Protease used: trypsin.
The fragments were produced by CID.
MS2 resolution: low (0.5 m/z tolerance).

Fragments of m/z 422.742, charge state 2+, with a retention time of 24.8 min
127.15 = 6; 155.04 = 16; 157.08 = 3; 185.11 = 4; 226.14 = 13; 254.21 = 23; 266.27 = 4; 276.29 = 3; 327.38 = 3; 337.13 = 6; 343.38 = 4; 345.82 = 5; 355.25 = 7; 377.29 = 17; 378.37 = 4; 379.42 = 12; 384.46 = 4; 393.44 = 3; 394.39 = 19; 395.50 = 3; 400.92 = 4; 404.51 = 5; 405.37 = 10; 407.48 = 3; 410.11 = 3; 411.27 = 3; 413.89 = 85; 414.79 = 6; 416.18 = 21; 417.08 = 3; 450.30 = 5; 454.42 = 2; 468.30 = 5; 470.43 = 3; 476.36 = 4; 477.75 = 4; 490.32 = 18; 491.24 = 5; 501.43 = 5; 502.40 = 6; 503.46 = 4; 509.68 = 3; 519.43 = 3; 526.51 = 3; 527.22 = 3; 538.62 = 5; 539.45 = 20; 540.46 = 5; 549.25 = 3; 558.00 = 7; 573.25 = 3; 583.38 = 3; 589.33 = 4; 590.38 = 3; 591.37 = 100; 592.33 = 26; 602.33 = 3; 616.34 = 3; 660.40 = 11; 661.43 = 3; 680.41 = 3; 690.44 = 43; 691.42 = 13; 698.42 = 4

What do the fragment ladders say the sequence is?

The precursor m/z of 422.742 at charge 2+ translates to a neutral mass of 843.469 Da.

The y series is read from the C-terminus and starts from water plus a proton (19.018):
y2 276.29: +257.27 = a gap, perhaps A + W, or C(+57.02) + P, or E + K/Q, or R + T
y3 377.29: +101.00 = T
y4 490.32: +113.03 = L/I
y5 591.37: +101.05 = T
y6 690.44: +99.07 = V
From the last y ion to the whole peptide (MH+): 154.04 = a gap, perhaps G + P

Take a proton (1.007) as the start and read the b series from the N-terminus:
b2 155.04: +154.03 = a gap, perhaps G + P
b3 254.21: +99.17 = V
b4 355.25: +101.04 = T
b5 468.30: +113.05 = L/I
b7 698.42: +230.12 = a gap, perhaps D + D, or E + T, or M + V
From: last b ion; to: whole peptide (MH+ - H2O); difference: 128.05 = K/Q

Across the two ladders, b 698.42 to the complement of y 276.29: 129.23 = E

Combined: <gap 154.03>VTLTE(K/Q). These steps give only the mass of each gap. L stands for leucine or isoleucine, which have the same mass.

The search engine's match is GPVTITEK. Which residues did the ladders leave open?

154.03 = GP (calculated 154.074)
Whole peptide: calculated 843.470 Da, measured 843.469.

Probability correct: 0.99
Fragment annotation: 127.15 a2, 155.04 b2, 226.14 a3, 254.21 b3, 276.29 y2, 355.25 b4, 377.29 y3, 378.37 y3 isotope, 394.39 y7^2+, 413.89 parent-H2O^2+, 450.30 b5-H2O, 468.30 b5, 490.32 y4, 491.24 y4 isotope, 591.37 y5, 592.33 y5 isotope, 680.41 b7-H2O, 690.44 y6, 691.42 y6 isotope, 698.42 b7